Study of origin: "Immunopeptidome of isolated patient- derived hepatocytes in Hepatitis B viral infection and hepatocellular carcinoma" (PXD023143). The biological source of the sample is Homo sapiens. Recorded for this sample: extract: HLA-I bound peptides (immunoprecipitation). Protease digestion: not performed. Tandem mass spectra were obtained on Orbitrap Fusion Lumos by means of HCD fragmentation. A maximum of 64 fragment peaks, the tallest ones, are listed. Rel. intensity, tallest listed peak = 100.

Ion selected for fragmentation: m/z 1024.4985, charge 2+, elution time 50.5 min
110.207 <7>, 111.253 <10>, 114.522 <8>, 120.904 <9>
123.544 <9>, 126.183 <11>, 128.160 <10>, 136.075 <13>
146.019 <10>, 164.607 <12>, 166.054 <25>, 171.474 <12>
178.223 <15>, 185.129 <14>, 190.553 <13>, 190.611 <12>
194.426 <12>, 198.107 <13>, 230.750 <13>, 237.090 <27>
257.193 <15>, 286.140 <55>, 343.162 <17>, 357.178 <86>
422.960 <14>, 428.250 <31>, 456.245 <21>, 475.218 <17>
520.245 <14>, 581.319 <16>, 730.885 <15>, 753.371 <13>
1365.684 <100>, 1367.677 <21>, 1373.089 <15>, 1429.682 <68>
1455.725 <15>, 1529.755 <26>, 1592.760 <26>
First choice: GDIAVYPSGNARPTGGAGAVAM[Oxidation] - 90%
Modified residues: oxidation on M22
Elemental formula: C86H138N26O30S
Precursor error: +1.5 ppm
Share of listed intensity explained: 54%
Cleavages seen: 6 of 21
Neutral mass: 2046.982 Da
Stretches of unproven order: G1-I3, P7-V20
Ion assignments: 166.054 [y1]; 237.090 [y2]; 1429.682 [y16]; 1592.760 [y17]; 286.140 [b3]; 357.178 [b4]; 456.245 [b5]; 1365.684 [y16-CH4SO]; 428.250 [a5]; 136.075 [immonium Y]